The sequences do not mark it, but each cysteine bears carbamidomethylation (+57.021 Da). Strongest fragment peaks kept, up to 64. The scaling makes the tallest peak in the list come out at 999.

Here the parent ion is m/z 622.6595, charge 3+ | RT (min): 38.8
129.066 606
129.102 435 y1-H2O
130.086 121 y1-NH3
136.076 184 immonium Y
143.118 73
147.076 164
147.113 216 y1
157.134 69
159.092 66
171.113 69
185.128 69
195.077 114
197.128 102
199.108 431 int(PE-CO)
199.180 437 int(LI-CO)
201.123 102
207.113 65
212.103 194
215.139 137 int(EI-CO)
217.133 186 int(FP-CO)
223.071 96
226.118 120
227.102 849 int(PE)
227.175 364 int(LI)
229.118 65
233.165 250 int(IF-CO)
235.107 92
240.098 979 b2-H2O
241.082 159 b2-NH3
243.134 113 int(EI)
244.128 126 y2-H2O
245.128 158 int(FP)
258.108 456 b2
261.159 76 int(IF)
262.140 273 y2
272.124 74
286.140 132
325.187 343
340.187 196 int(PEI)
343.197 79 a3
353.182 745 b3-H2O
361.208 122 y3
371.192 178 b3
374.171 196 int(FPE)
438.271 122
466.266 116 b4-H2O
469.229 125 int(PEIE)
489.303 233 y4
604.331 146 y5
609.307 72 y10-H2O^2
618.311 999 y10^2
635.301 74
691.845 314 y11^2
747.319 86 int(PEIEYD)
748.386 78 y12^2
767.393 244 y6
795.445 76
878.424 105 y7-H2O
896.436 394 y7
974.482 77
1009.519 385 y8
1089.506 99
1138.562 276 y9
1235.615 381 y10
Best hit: EQLIFPEIEYDKVDK [99%]
Elemental formula: C86H132N18O28; Calculated monoisotopic mass: 1864.9458 Da; Matched intensity: 79%; Bond coverage: 13 of 14; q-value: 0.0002; Measured neutral mass: 1864.957 Da

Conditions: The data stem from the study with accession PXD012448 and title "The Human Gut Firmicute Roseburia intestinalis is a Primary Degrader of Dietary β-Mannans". The sample under study is from Roseburia intestinalis L1-82. The digest was prepared with trypsin. Mass spectrometer Q Exactive, fragmentation HCD.